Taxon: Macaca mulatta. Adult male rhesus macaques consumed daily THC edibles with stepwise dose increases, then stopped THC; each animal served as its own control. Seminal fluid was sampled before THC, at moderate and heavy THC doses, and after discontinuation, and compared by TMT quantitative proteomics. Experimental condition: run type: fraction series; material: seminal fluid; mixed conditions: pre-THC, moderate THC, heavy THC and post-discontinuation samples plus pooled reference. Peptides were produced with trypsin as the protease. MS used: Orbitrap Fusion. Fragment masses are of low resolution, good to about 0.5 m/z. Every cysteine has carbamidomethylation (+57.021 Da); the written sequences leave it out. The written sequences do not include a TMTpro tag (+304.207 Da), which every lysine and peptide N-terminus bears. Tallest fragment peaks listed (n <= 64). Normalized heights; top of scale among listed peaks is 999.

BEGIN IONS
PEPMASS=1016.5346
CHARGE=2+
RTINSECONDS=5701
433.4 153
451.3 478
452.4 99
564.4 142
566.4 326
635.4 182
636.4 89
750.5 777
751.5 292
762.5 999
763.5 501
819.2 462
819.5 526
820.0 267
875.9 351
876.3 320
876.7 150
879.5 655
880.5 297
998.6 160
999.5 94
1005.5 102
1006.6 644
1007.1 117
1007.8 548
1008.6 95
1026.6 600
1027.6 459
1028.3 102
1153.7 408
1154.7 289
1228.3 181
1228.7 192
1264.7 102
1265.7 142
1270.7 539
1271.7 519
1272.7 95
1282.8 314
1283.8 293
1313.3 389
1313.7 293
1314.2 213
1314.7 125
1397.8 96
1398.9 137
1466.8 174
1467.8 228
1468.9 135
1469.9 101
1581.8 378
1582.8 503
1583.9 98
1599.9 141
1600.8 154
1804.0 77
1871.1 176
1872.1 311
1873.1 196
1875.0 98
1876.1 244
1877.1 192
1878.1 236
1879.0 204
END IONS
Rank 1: QMADEFPFPVDK (99%)
Monoisotopic mass: 2031.0632 Da
Mass error: -4.2 ppm
Backbone bonds with an ion: 9 of 11
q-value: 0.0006
Observed mass: 2031.055 Da
Fragment assignments: 433.4 b1, 451.3 y1, 452.4 y1 M+1, 564.4 b2, 566.4 y2, 635.4 b3, 636.4 b3 M+1, 750.5 b4, 751.5 b4 M+1, 762.5 y4, 763.5 y4 M+1, 879.5 b5, 880.5 b5 M+1, 998.6 a6, 1006.6 y6, 1026.6 b6, 1027.6 b6 M+1, 1153.7 y7, 1154.7 y7 M+1, 1264.7 y8-H2O, 1265.7 y8-NH3, 1270.7 b8, 1271.7 b8 M+1, 1282.8 y8, 1283.8 y8 M+1, 1397.8 y9, 1466.8 b10, 1468.9 y10, 1469.9 y10 M+1, 1581.8 b11, 1582.8 y11-NH3, 1583.9 y11-NH3 M+1, 1599.9 y11, 1600.8 y11 M+1